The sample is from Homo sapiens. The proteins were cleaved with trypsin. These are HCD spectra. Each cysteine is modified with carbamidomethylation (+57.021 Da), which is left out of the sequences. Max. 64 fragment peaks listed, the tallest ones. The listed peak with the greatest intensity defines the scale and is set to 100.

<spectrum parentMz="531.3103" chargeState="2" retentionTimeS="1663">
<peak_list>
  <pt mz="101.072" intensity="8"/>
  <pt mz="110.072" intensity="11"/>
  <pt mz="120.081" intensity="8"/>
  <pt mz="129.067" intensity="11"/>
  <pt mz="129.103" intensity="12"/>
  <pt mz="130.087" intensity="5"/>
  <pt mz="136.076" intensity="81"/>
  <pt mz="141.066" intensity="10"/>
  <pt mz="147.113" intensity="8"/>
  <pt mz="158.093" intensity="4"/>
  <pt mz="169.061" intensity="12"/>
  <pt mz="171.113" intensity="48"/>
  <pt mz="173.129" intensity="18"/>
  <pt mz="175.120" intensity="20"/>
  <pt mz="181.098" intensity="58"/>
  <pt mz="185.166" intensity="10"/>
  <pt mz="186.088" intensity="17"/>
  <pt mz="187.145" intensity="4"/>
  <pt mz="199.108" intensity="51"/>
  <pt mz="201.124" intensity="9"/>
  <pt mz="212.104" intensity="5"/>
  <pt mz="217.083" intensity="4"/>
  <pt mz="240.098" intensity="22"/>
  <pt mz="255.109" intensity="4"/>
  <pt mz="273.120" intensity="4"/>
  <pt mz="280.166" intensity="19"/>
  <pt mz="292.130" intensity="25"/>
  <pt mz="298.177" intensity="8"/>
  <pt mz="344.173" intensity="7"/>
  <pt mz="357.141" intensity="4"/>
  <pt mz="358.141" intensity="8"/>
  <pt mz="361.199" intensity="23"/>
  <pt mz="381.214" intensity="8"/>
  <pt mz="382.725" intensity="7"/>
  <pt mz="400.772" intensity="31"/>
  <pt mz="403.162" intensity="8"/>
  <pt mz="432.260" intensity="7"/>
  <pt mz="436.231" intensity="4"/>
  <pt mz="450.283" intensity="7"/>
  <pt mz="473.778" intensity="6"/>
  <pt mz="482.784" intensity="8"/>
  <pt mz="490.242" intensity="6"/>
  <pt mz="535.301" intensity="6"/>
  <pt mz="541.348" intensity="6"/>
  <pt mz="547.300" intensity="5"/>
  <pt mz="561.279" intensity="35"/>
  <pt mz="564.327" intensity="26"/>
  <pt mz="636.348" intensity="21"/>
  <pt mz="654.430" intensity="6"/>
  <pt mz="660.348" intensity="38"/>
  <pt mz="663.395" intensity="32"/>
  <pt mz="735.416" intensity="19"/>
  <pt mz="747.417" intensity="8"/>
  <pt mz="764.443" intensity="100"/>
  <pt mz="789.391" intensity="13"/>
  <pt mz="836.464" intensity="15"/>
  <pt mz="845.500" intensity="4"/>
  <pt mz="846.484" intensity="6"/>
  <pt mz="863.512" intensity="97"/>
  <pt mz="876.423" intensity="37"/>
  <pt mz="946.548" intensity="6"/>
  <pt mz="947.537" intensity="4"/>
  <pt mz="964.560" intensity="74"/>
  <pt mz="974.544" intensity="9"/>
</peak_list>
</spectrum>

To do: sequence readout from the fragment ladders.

In neutral form, the 2+ precursor at m/z 531.3103 has a mass of 1060.606 Da.

Series: y; read from: C-terminus; start: water plus a proton (19.018):
y1 147.113: +128.095 = K
y3 450.283: +303.170 = a gap, perhaps F + R
y4 564.327: +114.044 = N
y5 663.395: +99.068 = V
y6 764.443: +101.048 = T
y7 863.512: +99.069 = V
y8 964.560: +101.048 = T
The gap from the last y ion to the whole peptide (MH+) is 97.05, which corresponds to P

b ladder from the N-terminus, baseline proton = 1.007:
b2 199.108: +198.101 = a gap, perhaps P + T
b3 298.177: +99.069 = V

Together the steps give PTVTVN[303.170]K, with each open stretch written as its mass.

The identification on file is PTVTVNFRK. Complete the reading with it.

303.170 Da is FR, whose residues add up to 303.170.
Whole peptide: calculated 1060.603 Da, measured 1060.606.

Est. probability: 99%
Fragment ions: 764.443 y6 | 863.512 y7 | 964.560 y8 | 181.098 b2-H2O | 199.108 b2 | 171.113 a2 | 663.395 y5 | 564.327 y4 | 280.166 b3-H2O | 173.129 internal TV-CO | 129.103 y1-H2O | 201.124 internal TV | 147.113 y1 | 482.784 y8^2 | 747.417 y6-NH3 | 120.081 imm F | 298.177 b3 | 381.214 b4-H2O | 382.725 y6^2 | 450.283 y3 | 432.260 y7^2 | 846.484 y7-NH3 | 473.778 y8-H2O^2 | 946.548 y8-H2O | 130.087 y1-NH3 | 547.300 y4-NH3 | 947.537 y8-NH3 | 845.500 y7-H2O